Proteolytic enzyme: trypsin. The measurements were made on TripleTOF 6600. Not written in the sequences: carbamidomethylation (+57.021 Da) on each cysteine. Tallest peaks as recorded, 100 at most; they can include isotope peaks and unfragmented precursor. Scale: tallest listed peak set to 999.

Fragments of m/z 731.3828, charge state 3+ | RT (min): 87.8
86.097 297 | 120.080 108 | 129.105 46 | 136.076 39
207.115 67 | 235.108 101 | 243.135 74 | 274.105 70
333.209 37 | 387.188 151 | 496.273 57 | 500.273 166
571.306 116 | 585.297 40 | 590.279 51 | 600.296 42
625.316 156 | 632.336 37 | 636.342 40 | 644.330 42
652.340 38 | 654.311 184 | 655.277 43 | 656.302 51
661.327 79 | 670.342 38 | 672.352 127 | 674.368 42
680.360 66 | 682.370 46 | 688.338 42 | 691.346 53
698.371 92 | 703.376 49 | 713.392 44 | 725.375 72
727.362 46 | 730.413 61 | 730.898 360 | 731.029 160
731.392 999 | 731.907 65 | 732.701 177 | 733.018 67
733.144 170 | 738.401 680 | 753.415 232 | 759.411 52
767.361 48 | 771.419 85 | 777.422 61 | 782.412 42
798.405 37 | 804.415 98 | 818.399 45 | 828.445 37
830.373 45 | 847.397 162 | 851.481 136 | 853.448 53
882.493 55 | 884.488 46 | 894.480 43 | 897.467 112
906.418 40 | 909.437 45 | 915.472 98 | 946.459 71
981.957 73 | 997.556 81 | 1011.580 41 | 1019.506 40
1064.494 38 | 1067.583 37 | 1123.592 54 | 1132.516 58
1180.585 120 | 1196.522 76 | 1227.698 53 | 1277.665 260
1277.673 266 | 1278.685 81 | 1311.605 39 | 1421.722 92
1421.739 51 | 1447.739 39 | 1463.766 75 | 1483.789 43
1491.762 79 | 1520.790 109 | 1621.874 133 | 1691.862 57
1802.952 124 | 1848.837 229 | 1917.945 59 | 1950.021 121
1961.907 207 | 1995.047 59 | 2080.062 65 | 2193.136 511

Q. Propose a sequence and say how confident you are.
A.
1. SGELLATVGSPGGSQIIEYVSK (almost certain, 99%)

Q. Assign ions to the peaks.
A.
ion	m/z
Imm-L/I	86.097
Imm-Y	136.076
b3	274.105
y3	333.209
b4	387.188
y4	496.273
b5	500.273
b6	571.306
y5	625.316
b7	672.352
prec-H2O(3+)	725.375
y6	738.401
b8-H2O	753.415
b8	771.419
b9	828.445
y7	851.481
y18-H2O(2+)	894.480
b10-H2O	897.467
b10	915.472
y10	1123.592
y12	1277.673
y12 M+1	1278.685
y14	1421.722
y15	1520.790

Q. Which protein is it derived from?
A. Glutathione hydrolase proenzyme (BFW87_15115, A0A1T2YQ72), residues 499 to 520 (not unique: other genes encoding it, 3).